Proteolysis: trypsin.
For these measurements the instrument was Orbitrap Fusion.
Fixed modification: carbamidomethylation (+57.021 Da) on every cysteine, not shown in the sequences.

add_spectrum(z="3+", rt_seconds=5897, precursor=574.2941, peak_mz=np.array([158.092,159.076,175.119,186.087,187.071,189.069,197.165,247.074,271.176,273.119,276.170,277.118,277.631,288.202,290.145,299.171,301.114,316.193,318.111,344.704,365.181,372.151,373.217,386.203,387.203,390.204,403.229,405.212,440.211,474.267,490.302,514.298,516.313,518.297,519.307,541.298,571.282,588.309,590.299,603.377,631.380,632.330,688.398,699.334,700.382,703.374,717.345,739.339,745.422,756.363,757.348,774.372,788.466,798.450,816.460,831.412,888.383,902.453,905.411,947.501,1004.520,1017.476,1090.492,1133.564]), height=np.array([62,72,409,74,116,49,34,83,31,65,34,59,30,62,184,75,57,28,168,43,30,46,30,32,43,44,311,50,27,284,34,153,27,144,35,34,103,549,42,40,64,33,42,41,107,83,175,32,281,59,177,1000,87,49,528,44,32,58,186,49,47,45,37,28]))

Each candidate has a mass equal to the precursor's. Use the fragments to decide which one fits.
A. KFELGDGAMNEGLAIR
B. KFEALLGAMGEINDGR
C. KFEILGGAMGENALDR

C fits best.

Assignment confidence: 99%
Marked peaks:
158.092	y1-17
159.076	internal GE-28
175.119	y1
186.087	internal NA
187.071	internal GE
189.069	internal MG
273.119	y2-17
276.170	b2
277.118	internal FE
290.145	y2
299.171	internal NAL
301.114	internal GEN
316.193	b5(2+)
344.704	b6(2+)
372.151	internal GENA
373.217	b7(2+)
386.203	y3-17
387.203	b3-18
390.204	internal FEI
403.229	y3
405.212	b3
474.267	y4
490.302	a4
518.297	b4
571.282	y5-17
588.309	y5
631.380	b5
688.398	b6
699.334	y6-18
717.345	y6
745.422	b7
756.363	y7-18
757.348	y7-17
774.372	y7
788.466	a8
798.450	b8-18
816.460	b8
888.383	y8-17
905.411	y8
947.501	b9
1004.520	b10
1090.492	y11
1133.564	b11
Looks chimeric with: MDAMWPEIR, charge 2, m/z 574.76; its peaks: b2 247.074, y2 288.202, b3 318.111, y4 514.298, y6 831.412, y7 902.453, y8 1017.476